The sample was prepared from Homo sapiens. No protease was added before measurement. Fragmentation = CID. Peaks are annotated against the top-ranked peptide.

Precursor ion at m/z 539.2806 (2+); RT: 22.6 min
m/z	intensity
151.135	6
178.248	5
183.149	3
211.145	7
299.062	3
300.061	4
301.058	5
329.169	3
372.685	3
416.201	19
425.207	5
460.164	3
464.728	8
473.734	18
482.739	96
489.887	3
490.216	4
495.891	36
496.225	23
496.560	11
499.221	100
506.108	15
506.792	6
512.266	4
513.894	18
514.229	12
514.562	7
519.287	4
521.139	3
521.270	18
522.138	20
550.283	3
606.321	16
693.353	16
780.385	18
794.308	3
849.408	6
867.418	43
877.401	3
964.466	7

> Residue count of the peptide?
The peptide has 11 residues.

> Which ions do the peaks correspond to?
482.739	y10++
867.418	y9
780.385	y8
473.734	b10++
606.321	y6
693.353	y7
464.728	b10-H2O++
964.466	y10
211.145	b2
849.408	y9-H2O
425.207	y9-H2O++
519.287	y5
183.149	a2

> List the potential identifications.
LPSSSSSRGSL
Probability correct: 99%

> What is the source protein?
Adenomatous polyposis coli protein (APC, P25054), residues 831 to 841.

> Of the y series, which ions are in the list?
y5, y6, y7, y8, y9 and y10.